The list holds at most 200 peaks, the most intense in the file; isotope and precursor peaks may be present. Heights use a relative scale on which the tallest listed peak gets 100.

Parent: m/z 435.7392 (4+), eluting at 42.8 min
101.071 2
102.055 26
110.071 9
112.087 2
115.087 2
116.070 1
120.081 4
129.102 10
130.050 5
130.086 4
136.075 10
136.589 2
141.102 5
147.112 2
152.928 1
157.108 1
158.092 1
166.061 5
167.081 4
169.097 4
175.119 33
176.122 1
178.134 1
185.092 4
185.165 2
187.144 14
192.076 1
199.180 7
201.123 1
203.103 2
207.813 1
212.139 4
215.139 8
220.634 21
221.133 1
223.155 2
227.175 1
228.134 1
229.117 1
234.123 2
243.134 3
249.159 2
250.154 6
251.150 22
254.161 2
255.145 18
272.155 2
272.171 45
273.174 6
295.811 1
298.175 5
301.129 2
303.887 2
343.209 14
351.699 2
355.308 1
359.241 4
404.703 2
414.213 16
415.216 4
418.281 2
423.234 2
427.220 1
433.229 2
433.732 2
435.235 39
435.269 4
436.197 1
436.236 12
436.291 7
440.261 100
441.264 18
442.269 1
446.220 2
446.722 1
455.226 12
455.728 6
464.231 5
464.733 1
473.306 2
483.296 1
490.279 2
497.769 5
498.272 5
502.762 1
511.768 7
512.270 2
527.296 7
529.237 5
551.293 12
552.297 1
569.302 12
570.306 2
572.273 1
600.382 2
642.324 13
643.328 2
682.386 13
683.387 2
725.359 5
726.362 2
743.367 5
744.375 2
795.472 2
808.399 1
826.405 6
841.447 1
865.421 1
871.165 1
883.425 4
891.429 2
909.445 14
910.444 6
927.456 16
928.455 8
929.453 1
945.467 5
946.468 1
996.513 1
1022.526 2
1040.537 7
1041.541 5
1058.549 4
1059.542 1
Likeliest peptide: IHYLDTTTLIEPAPR
Reliability: 99%
Mods: none
Elemental formula: C79H126N20O24
Calculated mass: 1738.9254 Da
Precursor error: +1.3 ppm
Bonds covered: 12 of 14
Source protein: Crk-like protein (CRKL, P46109)
Species: Homo sapiens
Residues the ladder does not order: I1-H2
Peak identities: Imm-E 102.06 | Imm-H 110.07 | Imm-R-NH3 112.09 | Imm-Y 136.08 | y2²⁺ 136.59 | internal-PA-CO 141.10 | y1-H2O 157.11 | y1-NH3 158.09 | internal-PA 169.10 | y1 175.12 | y1 isotope 176.12 | internal-TT-H2O 185.09 | internal-TL-CO 187.14 | internal-LI-CO 199.18 | internal-LD-CO 201.12 | internal-TT 203.10 | internal-TL 215.14 | y4²⁺ 220.63 | y4²⁺ isotope 221.13 | a2 223.16 | internal-LI 227.18 | internal-LD 229.12 | internal-IE 243.13 | b2 251.15 | y2-H2O 254.16 | y2-NH3 255.15 | y2 272.17 | y2 isotope 273.17 | internal-HY 301.13 | y3 343.21 | b3 414.21 | b3 isotope 415.22 | y4-NH3 423.23 | y4 440.26 | y4 isotope 441.26 | y4 2nd isotope 442.27 | b8-H2O²⁺ 464.23 | b8-H2O²⁺ isotope 464.73 | y9-H2O²⁺ 490.28 | b4 527.30 | internal-HYLD 529.24 | y5-H2O 551.29 | y5-H2O isotope 552.30 | y5 569.30 | y5 isotope 570.31 | b5 642.32 | b5 isotope 643.33 | y6 682.39 | y6 isotope 683.39 | b6-H2O 725.36 | b6-H2O isotope 726.36 | b6 743.37 | b6 isotope 744.38 | y7 795.47 | b7-H2O 826.41 | b8-H2O 927.46 | b8-H2O isotope 928.46 | b8-H2O 2nd isotope 929.45 | b8 945.47 | b8 isotope 946.47 | b9-H2O 1040.54 | b9-H2O isotope 1041.54 | b9 1058.55

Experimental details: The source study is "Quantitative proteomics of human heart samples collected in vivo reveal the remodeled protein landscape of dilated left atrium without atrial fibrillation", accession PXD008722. Taxonomy: Homo sapiens. Sample details: material: right atrium biopsy; clinical group: mitral valve regurgitation; fraction: 9. Enzyme: trypsin. Instrument: Q Exactive (fragmentation by HCD).